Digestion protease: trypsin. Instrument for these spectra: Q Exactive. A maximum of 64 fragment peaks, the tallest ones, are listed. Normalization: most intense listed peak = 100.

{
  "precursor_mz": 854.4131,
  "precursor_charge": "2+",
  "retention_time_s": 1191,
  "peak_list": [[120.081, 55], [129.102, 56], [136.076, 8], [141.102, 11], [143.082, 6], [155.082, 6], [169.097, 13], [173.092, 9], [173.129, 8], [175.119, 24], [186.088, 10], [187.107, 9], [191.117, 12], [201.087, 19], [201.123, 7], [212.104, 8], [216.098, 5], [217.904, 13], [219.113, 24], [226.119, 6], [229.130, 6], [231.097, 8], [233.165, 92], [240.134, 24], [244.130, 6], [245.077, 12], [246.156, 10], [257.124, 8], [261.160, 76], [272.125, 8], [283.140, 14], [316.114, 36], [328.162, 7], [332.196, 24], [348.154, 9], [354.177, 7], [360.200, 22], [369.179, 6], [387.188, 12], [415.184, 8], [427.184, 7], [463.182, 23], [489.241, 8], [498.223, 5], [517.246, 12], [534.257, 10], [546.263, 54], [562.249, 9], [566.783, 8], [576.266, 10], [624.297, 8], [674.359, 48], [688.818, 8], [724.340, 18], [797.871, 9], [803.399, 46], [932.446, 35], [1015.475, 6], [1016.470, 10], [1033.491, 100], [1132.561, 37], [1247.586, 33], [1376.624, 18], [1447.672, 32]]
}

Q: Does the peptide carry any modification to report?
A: No reportable modification.

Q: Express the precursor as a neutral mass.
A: 1706.812 Da, obtained as 2 × (m/z − 1.00728).

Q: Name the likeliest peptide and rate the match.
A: IFAEDVTEEKGENAR, 0.99

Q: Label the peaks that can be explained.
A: immonium F = 120.08, int. AE-CO = 173.09, int. VT-CO = 173.13, y1 = 175.12, int. NA = 186.09, int. FA-CO = 191.12, int. AE = 201.09, int. VT = 201.12, int. FA = 219.11, y2-NH3 = 229.13, int. TE = 231.10, a2 = 233.17, int. ED = 245.08, y2 = 246.16, b2 = 261.16, int. AED = 316.11, b3 = 332.20, int. FAE = 348.15, y3 = 360.20, int. EEK-H2O = 369.18, int. EEK = 387.19, int. AEDV = 415.18, int. FAED = 463.18, y4 = 489.24, y9 2+ = 517.25, y5 = 546.26, y10 2+ = 566.78, b5 = 576.27, y11 2+ = 624.30, y6 = 674.36, y12 2+ = 688.82, y13 2+ = 724.34, y14 2+ = 797.87, y7 = 803.40, y8 = 932.45, y9-H2O = 1015.48, y9 = 1033.49, y10 = 1132.56, y11 = 1247.59, y12 = 1376.62, y13 = 1447.67

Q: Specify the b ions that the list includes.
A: b2, b3 and b5.

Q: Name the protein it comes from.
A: T-complex protein 1 subunit beta (AA0117_g11035, A0A177D343, Alternaria alternata), residues 7 to 21.

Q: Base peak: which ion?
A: Ion: y9. m/z: 1033.491. Corresponds to the last 9 residues (TEEKGENAR), charge 1+.